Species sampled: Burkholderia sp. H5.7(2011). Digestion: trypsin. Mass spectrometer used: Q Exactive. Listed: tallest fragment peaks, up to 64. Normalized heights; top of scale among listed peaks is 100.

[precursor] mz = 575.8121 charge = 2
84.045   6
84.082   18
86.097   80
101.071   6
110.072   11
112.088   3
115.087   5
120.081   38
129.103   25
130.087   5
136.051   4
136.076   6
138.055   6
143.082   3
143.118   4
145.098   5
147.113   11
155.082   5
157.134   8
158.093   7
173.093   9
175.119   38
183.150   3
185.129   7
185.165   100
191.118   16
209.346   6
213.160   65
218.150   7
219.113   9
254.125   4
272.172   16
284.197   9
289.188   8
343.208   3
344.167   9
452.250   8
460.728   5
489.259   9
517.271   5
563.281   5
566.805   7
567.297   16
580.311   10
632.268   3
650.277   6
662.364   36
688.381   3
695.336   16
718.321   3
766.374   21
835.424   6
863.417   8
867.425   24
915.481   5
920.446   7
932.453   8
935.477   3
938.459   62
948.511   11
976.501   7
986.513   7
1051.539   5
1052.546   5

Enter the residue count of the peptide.
A total of 11 residues.

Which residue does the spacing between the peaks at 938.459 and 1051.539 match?
A difference of 113.080 is observed; it matches leucine or isoleucine (L/I), residue mass 113.084.

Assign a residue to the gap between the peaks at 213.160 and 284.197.
Gap 71.037: alanine (A), residue mass 71.037.

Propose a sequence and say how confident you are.
VLATADQYAAK
How sure: confident, 99%

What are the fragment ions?
84.05 (imm(Q-NH3)) | 84.08 (imm(K-NH3)) | 86.10 (imm(L/I)) | 101.07 (imm(Q)) | 115.09 (internal-AA-CO) | 129.10 (y1-H2O) | 130.09 (y1-NH3) | 136.08 (imm(Y)) | 143.08 (internal-AA) | 145.10 (internal-AT-CO) | 147.11 (y1) | 155.08 (internal-AT-H2O) | 157.13 (internal-LA-CO) | 173.09 (internal-AT) | 185.13 (internal-LA) | 185.17 (a2) | 213.16 (b2) | 218.15 (y2) | 284.20 (b3) | 289.19 (y3) | 452.25 (y4) | 460.73 (y9-H2O 2+) | 517.27 (y10-H2O 2+) | 563.28 (y5-NH3) | 566.81 (p-H2O 2+) | 567.30 (p-NH3 2+) | 580.31 (y5) | 695.34 (y6) | 766.37 (y7) | 867.43 (y8) | 920.45 (y9-H2O) | 938.46 (y9) | 1051.54 (y10) | 1052.55 (y10 isotope)
Probable second peptide in the scan: FANRPGGYLR, 2+, precursor 575.81. Ions: 175.12 (y1) | 219.11 (b2) | 489.26 (b4) | 662.36 (y6) | 863.42 (b8) | 976.50 (b9)